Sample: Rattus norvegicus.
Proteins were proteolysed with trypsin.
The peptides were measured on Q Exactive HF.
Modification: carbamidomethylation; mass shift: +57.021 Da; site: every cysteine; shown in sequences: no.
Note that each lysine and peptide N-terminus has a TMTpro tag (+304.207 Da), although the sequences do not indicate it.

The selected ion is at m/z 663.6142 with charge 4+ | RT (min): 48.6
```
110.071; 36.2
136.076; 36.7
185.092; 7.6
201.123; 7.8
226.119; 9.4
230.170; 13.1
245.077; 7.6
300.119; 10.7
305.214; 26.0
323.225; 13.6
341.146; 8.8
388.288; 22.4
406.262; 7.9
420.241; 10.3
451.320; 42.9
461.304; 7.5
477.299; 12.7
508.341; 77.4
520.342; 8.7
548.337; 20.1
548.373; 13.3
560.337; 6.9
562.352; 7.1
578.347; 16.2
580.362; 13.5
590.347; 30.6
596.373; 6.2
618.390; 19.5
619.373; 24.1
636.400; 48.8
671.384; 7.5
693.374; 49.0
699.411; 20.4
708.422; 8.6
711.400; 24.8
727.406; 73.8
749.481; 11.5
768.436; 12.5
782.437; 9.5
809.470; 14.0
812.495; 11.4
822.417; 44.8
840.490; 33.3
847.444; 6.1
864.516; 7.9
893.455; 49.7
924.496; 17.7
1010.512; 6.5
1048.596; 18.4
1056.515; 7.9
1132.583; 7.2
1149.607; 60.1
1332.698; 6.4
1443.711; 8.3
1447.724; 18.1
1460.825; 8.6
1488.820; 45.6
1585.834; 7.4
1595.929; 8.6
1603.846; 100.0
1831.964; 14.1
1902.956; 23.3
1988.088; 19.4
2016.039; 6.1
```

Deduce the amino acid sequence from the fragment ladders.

The precursor's neutral mass is 2650.428 Da, given m/z 663.6142 and charge 4+.

y series, C-terminal end first, starting from the mass of water plus a proton (19.018):
y1 451.320: +432.302 = K(+304.21)
y2 508.341: +57.021 = G
y3 636.400: +128.059 = Q
y4 749.481: +113.081 = L/I
y5 864.516: +115.035 = a gap consistent with D
y7 1048.596: +184.080 = a gap that may be P + S (this step gives no order)
y9 1595.929: +547.333 = a gap that may be D + K(+304.21) (this step gives no order)
Going from the last y ion to the whole peptide (MH+): 1055.51 = a gap that this step does not resolve

b series (read from the N-terminus; start 1.007, a proton):
b1 406.262: +405.255 = T with the terminal +304.21
b2 477.299: +71.037 = A
b3 578.347: +101.048 = T
b4 693.374: +115.027 = D
b5 822.417: +129.043 = E
b6 893.455: +71.038 = A
b7 1056.515: +163.060 = Y
b8 1488.820: +432.305 = K(+304.21)
b9 1603.846: +115.026 = D
b 1902.956: +299.110 = a gap that this step does not resolve
b 2016.039: +113.083 = L/I
Remainder from the last b ion to MH+ minus water: 617.39 = a gap that this step does not resolve

Sequence with mass gaps: TATDEAYKD<184.080><115.035>LQGK. Leu and Ile weigh the same, so both are written L.

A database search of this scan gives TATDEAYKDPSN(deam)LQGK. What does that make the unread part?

Gap 184.080 -> PS (184.085)
Gap 115.035 -> N(deam) (115.027)
Its calculated mass is 2650.427 Da, and the precursor gives 2650.428.

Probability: 0.98
Matched peaks:
* 136.076 = Imm-Y
* 185.092 = int(PS)
* 245.077 = int(DE)
* 300.119 = int(DPS)
* 305.214 = cleaved tag
* 406.262 = b1
* 451.320 = y1
* 477.299 = b2
* 508.341 = y2
* 520.342 = int(KD-CO)
* 548.337 = int(KD)
* 560.337 = b3-H2O
* 578.347 = b3
* 596.373 = int(YK)
* 618.390 = y3-H2O
* 619.373 = y3-NH3
* 636.400 = y3
* 693.374 = b4
* 711.400 = int(YKD)
* 749.481 = y4
* 782.437 = int(AYKD)
* 822.417 = b5
* 864.516 = y5
* 893.455 = b6
* 1048.596 = y7
* 1056.515 = b7
* 1460.825 = a8
* 1488.820 = b8
* 1585.834 = b9-H2O
* 1595.929 = y9
* 1603.846 = b9
* 1902.956 = b12
* 2016.039 = b13